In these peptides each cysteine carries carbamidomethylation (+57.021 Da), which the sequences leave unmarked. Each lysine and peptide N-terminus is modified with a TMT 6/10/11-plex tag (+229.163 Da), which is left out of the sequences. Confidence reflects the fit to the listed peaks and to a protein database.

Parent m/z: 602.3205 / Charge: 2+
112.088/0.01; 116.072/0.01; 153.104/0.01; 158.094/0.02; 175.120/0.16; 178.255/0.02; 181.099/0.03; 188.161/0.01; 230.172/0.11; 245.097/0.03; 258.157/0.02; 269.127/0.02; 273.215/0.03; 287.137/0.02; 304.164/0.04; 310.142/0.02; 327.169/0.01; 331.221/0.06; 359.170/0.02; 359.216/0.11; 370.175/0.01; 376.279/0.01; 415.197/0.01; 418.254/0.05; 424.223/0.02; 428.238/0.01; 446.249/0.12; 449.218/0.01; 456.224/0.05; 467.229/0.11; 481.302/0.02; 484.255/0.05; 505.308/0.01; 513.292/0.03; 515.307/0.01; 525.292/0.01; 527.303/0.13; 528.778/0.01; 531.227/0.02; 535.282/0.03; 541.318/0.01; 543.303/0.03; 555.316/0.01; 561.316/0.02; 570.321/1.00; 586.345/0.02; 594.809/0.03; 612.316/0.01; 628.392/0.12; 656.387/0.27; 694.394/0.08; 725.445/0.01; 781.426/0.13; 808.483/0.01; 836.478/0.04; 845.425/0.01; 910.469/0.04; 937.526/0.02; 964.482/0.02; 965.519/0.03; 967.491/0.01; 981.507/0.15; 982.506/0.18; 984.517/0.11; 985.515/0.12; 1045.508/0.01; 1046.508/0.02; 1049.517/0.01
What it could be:
- ESPLPM[+15.9949]ER	80%
- ESPLP[+15.9949]MER	20%
The doubt is over which residue is modified.
Species: Desulfitobacterium hafniense
Precursor neutral mass: 1202.626 Da
What each peak is (top candidate): 112.088 [immonium R-NH3]; 158.094 [y1-NH3+]; 175.120 [y1+]; 230.172 [whole tag]; 287.137 [y2-NH3+]; 304.164 [y2+]; 331.221 [a1+]; 359.216 [b1+]; 418.254 [a2+]; 428.238 [b2-H2O+]; 446.249 [b2+]; 484.255 [y4-CH4SO+]; 515.307 [a3+]; 525.292 [b3-H2O+]; 531.227 [y4-NH3+]; 543.303 [b3+]; 570.321 [precursor-CH4SO++]; 628.392 [a4+]; 656.387 [b4+]; 694.394 [y6-CH4SO+]; 781.426 [y7-CH4SO+]; 836.478 [b6-CH4SO+]; 845.425 [y7+]; 965.519 [b7-CH4SO+]

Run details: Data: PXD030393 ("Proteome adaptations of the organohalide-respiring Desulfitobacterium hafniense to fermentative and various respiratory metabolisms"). Derived from Desulfitobacterium hafniense DCB-2. The sample: strain: DCB-2; material: cells; extract: OFF-Gel peptide fraction; fraction: 02. Proteins were digested with trypsin. Tandem mass spectra were obtained on Orbitrap Fusion Lumos by means of HCD fragmentation.